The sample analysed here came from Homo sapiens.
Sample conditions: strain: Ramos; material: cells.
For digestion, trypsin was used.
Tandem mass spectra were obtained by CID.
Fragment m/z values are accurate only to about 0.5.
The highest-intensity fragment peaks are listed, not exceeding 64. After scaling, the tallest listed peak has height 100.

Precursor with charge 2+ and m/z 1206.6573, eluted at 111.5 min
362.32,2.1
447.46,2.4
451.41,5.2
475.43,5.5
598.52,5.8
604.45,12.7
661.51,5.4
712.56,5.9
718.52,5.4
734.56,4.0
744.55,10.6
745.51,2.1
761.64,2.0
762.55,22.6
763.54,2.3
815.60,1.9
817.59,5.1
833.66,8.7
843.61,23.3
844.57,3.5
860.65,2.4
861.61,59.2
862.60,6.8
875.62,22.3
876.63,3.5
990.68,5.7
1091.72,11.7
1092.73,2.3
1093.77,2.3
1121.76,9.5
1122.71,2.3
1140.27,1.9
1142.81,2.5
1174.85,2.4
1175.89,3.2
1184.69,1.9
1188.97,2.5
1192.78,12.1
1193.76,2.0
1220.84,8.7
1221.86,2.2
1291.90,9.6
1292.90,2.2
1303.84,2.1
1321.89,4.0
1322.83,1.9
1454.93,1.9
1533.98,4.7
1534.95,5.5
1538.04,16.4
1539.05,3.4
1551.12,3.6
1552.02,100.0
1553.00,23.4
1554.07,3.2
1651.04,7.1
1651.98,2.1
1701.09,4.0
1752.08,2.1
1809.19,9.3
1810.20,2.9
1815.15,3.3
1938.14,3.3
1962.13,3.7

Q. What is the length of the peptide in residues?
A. 16 amino acid residues.

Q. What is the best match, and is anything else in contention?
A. [TMTpro]-GIEGTVPYVTTDYNFK[TMTpro]
ID confidence: 99%

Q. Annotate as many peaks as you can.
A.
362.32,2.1 [b1]
447.46,2.4 [a2]
451.41,5.2 [y1]
475.43,5.5 [b2]
598.52,5.8 [y2]
604.45,12.7 [b3]
661.51,5.4 [b4]
712.56,5.9 [y3]
718.52,5.4 [n/a]
734.56,4.0 [a5]
744.55,10.6 [b5-H2O]
745.51,2.1 [n/a]
761.64,2.0 [n/a]
762.55,22.6 [b5]
763.54,2.3 [b5 iso1]
815.60,1.9 [n/a]
817.59,5.1 [n/a]
833.66,8.7 [a6]
843.61,23.3 [b6-H2O]
844.57,3.5 [n/a]
860.65,2.4 [n/a]
861.61,59.2 [b6]
862.60,6.8 [b6 iso1]
875.62,22.3 [y4]
876.63,3.5 [n/a]
990.68,5.7 [y5]
1091.72,11.7 [y6]
1092.73,2.3 [y6 iso1]
1093.77,2.3 [a8]
1121.76,9.5 [b8]
1122.71,2.3 [b8 iso1]
1140.27,1.9 [n/a]
1142.81,2.5 [n/a]
1174.85,2.4 [y7-H2O]
1175.89,3.2 [n/a]
1184.69,1.9 [n/a]
1188.97,2.5 [n/a]
1192.78,12.1 [y7]
1193.76,2.0 [y7 iso1]
1220.84,8.7 [b9]
1221.86,2.2 [b9 iso1]
1291.90,9.6 [y8]
1292.90,2.2 [y8 iso1]
1303.84,2.1 [b10-H2O]
1321.89,4.0 [b10]
1322.83,1.9 [b10 iso1]
1454.93,1.9 [y9]
1533.98,4.7 [y10-H2O]
1534.95,5.5 [y10-NH3]
1538.04,16.4 [b12]
1539.05,3.4 [b12 iso1]
1551.12,3.6 [n/a]
1552.02,100.0 [y10]
1553.00,23.4 [y10 iso1]
1554.07,3.2 [n/a]
1651.04,7.1 [y11]
1651.98,2.1 [y11 iso1]
1701.09,4.0 [b13]
1752.08,2.1 [y12]
1809.19,9.3 [y13]
1810.20,2.9 [y13 iso1]
1815.15,3.3 [b14]
1938.14,3.3 [y14]
1962.13,3.7 [b15]

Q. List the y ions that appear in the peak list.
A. y1, y2, y3, y4, y5, y6, y7, y8, y9, y10, y11, y12, y13 and y14.

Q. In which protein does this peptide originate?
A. Polynucleotide 5'-hydroxyl-kinase NOL9 (NOL9, Q5SY16), residues 655 to 670.

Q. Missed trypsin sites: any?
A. It has none.